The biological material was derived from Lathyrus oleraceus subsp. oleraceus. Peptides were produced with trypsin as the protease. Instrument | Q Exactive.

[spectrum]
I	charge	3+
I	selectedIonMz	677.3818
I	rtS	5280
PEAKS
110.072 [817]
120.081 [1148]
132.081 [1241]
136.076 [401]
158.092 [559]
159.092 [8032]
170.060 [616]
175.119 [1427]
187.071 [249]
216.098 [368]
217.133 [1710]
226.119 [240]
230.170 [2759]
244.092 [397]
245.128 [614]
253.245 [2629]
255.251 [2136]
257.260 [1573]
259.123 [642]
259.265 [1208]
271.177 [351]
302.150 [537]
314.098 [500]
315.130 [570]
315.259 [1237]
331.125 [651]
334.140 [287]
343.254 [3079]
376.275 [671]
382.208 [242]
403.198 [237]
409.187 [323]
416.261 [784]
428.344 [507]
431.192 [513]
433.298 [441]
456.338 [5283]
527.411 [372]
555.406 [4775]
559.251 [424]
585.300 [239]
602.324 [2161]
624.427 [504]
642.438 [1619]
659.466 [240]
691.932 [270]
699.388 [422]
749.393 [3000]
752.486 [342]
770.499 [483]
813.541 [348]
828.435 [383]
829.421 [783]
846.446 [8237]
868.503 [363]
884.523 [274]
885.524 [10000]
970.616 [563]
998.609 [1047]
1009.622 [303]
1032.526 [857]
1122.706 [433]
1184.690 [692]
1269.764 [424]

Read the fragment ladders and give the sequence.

The uncharged mass of the precursor at m/z 677.3818 (3+) is 2029.124 Da.

y ladder (C-terminus first), start = water + proton (19.018):
y1 175.119: +156.101 = R
y3 416.261: +241.142 = perhaps L/I + Q (order unknown)
y? 602.324: +186.063 = perhaps W, or A + D, or E + G (order unknown)
y? 749.393: +147.069 = F
y? 846.446: +97.053 = P
y? 1032.526: +186.080 = W
Delta mass, final y ion to intact peptide (MH+): 997.60 = a stretch of undetermined residues

b series, read from the N-terminus, beginning at a proton (1.007):
b1 343.254: +342.247 = L/I with the terminal +229.16
b2 456.338: +113.084 = L/I
b3 555.406: +99.068 = V
b4 642.438: +87.032 = S
b5 770.499: +128.061 = Q
b6 885.524: +115.025 = D
b7 998.609: +113.085 = L/I
b8 1184.690: +186.081 = W

What the steps support is (+229.16)-LLVSQDLWPF{186.063}{241.142}R; they leave the rest open. L is written for L/I.

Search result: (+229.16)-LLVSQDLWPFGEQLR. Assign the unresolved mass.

186.063 Da is GE, whose residues add up to 186.064.
241.142 Da is QL, whose residues add up to 241.143.
The peptide's calculated mass is 2029.120 Da.

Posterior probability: 0.99
Assigned peaks:
175.119  y1
416.261  y3
602.324  y5
749.393  y6
846.446  y7
1032.526  y8
343.254  b1
456.338  b2
555.406  b3
642.438  b4
770.499  b5
885.524  b6
998.609  b7
1184.690  b8
158.092  y1-NH3
271.177  y2-NH3
585.300  y5-NH3
828.435  y7-H2O
829.421  y7-NH3
624.427  b4-H2O
752.486  b5-H2O
868.503  b6-NH3
315.259  a1
428.344  a2
527.411  a3
970.616  a7
187.071  int. GE
216.098  int. SQ
217.133  int. PF-CO
244.092  int. QD
245.128  int. PF
302.150  int. PFG
315.130  int. GEQ
331.125  int. SQD
334.140  int. FGE
431.192  int. PFGE
559.251  int. PFGEQ
120.081  imm F
159.092  imm W
230.170  intact tag